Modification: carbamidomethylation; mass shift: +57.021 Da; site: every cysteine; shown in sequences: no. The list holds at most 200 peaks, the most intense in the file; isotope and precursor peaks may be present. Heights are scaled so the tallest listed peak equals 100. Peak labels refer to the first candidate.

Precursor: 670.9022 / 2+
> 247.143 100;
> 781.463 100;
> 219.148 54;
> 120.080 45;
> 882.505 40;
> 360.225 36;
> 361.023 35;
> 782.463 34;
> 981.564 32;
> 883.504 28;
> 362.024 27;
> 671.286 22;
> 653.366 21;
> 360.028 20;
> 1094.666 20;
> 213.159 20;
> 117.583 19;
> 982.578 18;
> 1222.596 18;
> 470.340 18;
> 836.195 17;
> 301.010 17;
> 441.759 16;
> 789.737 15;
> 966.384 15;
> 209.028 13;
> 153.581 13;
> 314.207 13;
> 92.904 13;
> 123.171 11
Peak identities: y8 781.46, y9 +T 882.51, y9(2+) 441.76, y10 +V 981.56, y11 +I 1094.67, b2 +FV 247.14, b3 +I 360.23, a2 219.15, VI internal 213.16, IVT internal 314.21, imm F 120.08, y8 iso1 782.46, y9 iso1 883.50
Top hit: FVIVTPGVRPAGK
Certainty: 90%
Formula: C63H105N17O15
Calculated monoisotopic mass: 1339.7976 Da
Backbone bonds with an ion: 4 of 12
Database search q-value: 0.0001
Species: Nitrospira moscoviensis
Observed mass: 1339.790 Da

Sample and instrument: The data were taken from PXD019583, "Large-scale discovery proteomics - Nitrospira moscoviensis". organism=Nitrospira moscoviensis. Experimental condition: run type: fraction series; strain: M-1; genome: NZ_CP011801.1; material: cells; medium: NOB mineral salts medium with nitrite; setting: membrane bioreactor, steady state; extract: soluble protein fraction, high pH reversed-phase fractionated; fraction: high pH fraction 7. Proteins were proteolysed with trypsin. What were the spectra measured on? Q Exactive.